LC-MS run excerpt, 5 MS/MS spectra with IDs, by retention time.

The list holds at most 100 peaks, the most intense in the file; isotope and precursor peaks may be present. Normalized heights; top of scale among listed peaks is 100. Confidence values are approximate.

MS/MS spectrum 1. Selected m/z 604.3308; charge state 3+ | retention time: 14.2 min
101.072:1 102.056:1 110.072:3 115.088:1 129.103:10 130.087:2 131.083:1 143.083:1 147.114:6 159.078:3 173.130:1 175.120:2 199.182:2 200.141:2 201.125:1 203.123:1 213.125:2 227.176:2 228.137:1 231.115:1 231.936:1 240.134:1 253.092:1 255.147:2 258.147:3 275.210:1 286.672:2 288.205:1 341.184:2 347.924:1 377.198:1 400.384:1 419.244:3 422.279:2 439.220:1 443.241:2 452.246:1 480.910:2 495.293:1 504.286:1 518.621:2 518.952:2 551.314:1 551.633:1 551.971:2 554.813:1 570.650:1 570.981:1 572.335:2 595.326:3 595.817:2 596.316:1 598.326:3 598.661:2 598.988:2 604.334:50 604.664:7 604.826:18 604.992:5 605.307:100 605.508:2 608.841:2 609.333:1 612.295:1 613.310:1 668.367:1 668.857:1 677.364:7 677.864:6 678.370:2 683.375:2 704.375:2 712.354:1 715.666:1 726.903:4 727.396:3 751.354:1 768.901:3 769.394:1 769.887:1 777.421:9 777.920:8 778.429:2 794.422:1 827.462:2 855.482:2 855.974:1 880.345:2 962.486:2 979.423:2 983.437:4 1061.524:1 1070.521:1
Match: TGVTVHDEEARDILKK
Chance of being right: 0.99
Also possible: nothing close
Modifications: none
Precursor neutral mass: 1809.971 Da
Peak identities: 102.06 imm(E), 110.07 imm(H), 129.10 y1-18, 130.09 y1-17, 131.08 a2, 147.11 y1, 159.08 b2, 240.13 b3-18, 258.15 b3, 275.21 y2, 341.18 b4-18, 422.28 y7^2, 518.62 y13^3, 518.95 y13^3 13C, 551.31 y9^2, 570.65 y15^3, 570.98 y15^3 13C, 595.33 b6, 598.33 parent-18^3, 598.66 parent-18^3 13C, 604.33 parent^3, 604.66 parent^3 13C, 608.84 y10^2, 668.37 y11-18^2, 668.86 y11-17^2, 677.36 y11^2, 677.86 y11^2 13C, 678.37 y11^2 13C2, 712.35 b13^2, 726.90 y12^2, 768.90 b14^2, 777.42 y13^2, 777.92 y13^2 13C, 778.43 y13^2 13C2, 855.48 y15^2

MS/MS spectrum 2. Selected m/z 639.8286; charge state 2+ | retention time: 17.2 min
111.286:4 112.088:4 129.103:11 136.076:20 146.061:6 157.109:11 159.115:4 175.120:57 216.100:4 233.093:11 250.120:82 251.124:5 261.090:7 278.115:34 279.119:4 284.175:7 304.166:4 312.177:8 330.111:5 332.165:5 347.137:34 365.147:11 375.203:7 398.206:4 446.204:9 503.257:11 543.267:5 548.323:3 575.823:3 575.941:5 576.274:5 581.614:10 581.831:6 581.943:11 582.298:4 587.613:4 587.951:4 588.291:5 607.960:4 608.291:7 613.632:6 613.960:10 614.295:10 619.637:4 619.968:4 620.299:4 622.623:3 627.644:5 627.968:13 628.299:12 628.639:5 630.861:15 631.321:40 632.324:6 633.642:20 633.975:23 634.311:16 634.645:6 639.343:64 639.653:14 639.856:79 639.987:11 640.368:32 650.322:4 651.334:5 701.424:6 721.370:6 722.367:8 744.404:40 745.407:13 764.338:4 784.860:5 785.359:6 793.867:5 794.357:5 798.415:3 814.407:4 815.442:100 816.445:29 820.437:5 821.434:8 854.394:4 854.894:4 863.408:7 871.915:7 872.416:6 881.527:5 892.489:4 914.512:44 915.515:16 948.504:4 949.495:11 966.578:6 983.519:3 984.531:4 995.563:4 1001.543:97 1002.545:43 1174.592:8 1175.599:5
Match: NYSVALQQAER
Chance of being right: 0.99
Also possible: nothing close
Modifications: none
Precursor neutral mass: 1277.643 Da
Peak identities: 112.09 imm(R-17), 136.08 imm(Y), 157.11 y1-18, 175.12 y1, 250.12 a2, 251.12 a2 13C, 261.09 b2-17, 278.12 b2, 279.12 b2 13C, 304.17 y2, 347.14 b3-18, 365.15 b3, 375.20 y3, 446.20 b4-18, 503.26 y4, 614.30 y5-17, 631.32 y5, 632.32 y5 13C, 744.40 y6, 745.41 y6 13C, 798.42 y7-17, 815.44 y7, 816.45 y7 13C, 914.51 y8, 915.52 y8 13C, 1001.54 y9, 1002.55 y9 13C

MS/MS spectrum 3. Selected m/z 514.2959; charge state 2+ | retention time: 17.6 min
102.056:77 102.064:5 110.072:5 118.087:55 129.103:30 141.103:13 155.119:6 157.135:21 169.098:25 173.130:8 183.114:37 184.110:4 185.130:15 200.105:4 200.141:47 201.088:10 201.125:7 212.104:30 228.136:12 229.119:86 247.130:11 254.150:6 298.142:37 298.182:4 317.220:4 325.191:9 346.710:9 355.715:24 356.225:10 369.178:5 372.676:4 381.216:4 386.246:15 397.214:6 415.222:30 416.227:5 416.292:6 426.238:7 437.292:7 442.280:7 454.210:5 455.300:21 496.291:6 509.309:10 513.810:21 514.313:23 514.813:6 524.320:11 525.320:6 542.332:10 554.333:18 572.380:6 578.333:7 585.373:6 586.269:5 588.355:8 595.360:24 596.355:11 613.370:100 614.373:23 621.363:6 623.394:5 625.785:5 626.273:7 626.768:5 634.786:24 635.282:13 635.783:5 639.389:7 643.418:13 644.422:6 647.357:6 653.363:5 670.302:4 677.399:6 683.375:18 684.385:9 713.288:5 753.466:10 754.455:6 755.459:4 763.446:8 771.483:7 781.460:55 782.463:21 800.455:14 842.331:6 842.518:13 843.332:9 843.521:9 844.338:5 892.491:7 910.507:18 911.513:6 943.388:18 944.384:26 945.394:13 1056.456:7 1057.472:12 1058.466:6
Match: NLKVSAPAEV
Chance of being right: 0.99
Also possible: nothing close
Modifications: none
Precursor neutral mass: 1026.577 Da
Peak identities: 102.06 imm(E), 118.09 y1, 141.10 AP-28 internal, 169.10 AP internal, 200.14 a2, 201.09 AE internal, 228.14 b2, 229.12 y2-18, 247.13 y2, 298.14 PAE internal, 298.18 b6-18^2, 346.71 b7-18^2, 355.72 b7^2, 369.18 APAE internal, 397.21 y4-18, 415.22 y4, 416.23 y4 13C, 437.29 b4-18, 455.30 b4, 524.32 b5-18, 525.32 b5-18 13C, 542.33 b5, 585.37 a6, 595.36 b6-18, 613.37 b6, 614.37 b6 13C, 753.47 a8, 763.45 b8-18, 781.46 b8, 782.46 b8 13C, 800.46 y8, 892.49 b9-18, 910.51 b9, 911.51 b9 13C
Probably mixed in: ALAQAGVVGIK (2+), giving 185.13 b2, 317.22 y3, 416.29 y4, 572.38 y6, 643.42 y7, 842.52 y9

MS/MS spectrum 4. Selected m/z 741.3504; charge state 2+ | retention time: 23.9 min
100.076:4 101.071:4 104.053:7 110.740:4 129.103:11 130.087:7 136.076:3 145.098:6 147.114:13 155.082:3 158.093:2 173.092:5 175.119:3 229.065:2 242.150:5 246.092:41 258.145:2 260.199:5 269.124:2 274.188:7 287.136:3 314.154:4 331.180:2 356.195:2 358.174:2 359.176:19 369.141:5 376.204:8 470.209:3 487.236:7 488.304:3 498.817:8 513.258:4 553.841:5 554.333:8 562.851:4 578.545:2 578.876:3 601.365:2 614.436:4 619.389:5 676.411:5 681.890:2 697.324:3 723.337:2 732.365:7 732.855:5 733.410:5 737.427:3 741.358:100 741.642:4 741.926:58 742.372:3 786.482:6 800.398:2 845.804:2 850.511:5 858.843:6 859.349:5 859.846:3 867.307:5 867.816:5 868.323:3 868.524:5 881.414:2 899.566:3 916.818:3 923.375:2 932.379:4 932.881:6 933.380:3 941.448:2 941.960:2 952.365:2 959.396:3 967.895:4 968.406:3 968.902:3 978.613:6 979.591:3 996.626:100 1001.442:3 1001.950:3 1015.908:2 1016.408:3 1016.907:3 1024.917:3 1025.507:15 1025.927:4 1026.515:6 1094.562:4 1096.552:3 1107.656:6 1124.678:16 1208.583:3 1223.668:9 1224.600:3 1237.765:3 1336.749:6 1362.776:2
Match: QEQAPQSLDFYR
Chance of being right: 0.90
Also possible: nothing close
Modifications: none
Precursor neutral mass: 1480.686 Da
Peak identities: 101.07 a1, 136.08 imm(Y), 158.09 y1-17, 175.12 y1, 358.17 a3, 369.14 b3-17, 513.26 y8^2, 741.36 parent^2, 800.40 y6, 1025.51 y8, 1026.52 y8 13C, 1096.55 y9, 1224.60 y10
Probably mixed in: MNIQPLGDRVVIK (2+), giving 147.11 y1, 246.09 b2, 260.20 y2, 359.18 b3, 487.24 b4, 614.44 y5, 786.48 y7, 899.57 y8, 996.63 y9, 1124.68 y10, 1223.67 b11, 1237.77 y11, 1336.75 b12

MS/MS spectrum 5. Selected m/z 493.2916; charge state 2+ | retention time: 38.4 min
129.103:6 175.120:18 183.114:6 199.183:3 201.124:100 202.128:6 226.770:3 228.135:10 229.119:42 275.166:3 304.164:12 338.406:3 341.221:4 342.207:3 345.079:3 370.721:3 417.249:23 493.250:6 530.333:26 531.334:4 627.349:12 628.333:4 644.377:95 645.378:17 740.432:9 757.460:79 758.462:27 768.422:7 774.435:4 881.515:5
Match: DLLNLLER
Chance of being right: 0.99
Also possible: nothing close
Modifications: none
Precursor neutral mass: 984.569 Da
Peak identities: 175.12 y1, 201.12 a2, 202.13 a2 13C, 228.14 LN internal, 229.12 b2, 304.16 y2, 341.22 LLN internal, 342.21 b3, 370.72 y6-17^2, 417.25 y3, 530.33 y4, 531.33 y4 13C, 627.35 y5-17, 644.38 y5, 645.38 y5 13C, 740.43 y6-17, 757.46 y6, 758.46 y6 13C

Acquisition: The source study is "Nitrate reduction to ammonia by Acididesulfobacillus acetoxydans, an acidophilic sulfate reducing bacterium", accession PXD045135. The sample comes from Acididesulfobacillus acetoxydans. Conditions of this sample: strain: DSM 29876; material: cells; medium: anoxic basal medium with glycerol and yeast extract; time: mid-exponential phase; treatment: sulfate as electron acceptor (20 mM sulfate). Peptides were generated by digestion with trypsin. MS instrument: Orbitrap Exploris 480 | fragmentation: HCD.